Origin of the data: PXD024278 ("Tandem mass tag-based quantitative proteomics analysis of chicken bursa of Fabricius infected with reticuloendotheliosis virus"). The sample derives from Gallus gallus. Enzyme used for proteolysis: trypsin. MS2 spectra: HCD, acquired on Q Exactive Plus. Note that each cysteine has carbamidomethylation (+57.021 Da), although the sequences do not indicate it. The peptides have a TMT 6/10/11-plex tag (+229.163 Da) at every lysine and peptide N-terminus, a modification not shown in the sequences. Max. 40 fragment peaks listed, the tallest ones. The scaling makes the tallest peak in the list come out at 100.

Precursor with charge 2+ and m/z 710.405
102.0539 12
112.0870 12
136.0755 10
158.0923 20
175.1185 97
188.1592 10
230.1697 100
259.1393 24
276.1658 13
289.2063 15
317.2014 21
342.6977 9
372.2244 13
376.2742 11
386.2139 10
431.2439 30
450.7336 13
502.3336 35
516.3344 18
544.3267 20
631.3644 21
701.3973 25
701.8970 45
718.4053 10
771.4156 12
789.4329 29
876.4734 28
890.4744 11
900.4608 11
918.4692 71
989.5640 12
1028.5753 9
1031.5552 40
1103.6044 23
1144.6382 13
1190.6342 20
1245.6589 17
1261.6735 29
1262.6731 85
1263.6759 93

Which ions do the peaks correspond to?
102.05: immonium E, 112.09: immonium R-NH3, 158.09: y1-NH3, 175.12: y1, 230.17: intact tag, 259.14: y2-NH3, 276.17: y2, 289.21: a1, 317.20: b1, 372.22: y3-NH3, 431.24: b2, 502.33: y4, 516.33: a3, 544.33: b3, 631.36: b4, 701.40: precursor-H2O 2+, 718.41: y6, 771.42: b6-H2O, 789.43: b6, 876.47: y8, 890.47: a7, 900.46: b7-H2O, 918.47: b7, 989.56: y9, 1031.56: b8, 1103.60: y10, 1144.64: b9

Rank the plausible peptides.
1. SNLSASELLTR [99%]

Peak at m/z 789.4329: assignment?
The identity of the m/z 789.4329 peak is b6: the first 6 residues (SNLSAS), charge 1+.

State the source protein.
Leucine zipper protein 1 (LUZP1, A0A8V0YPS1), residues 1014 to 1024.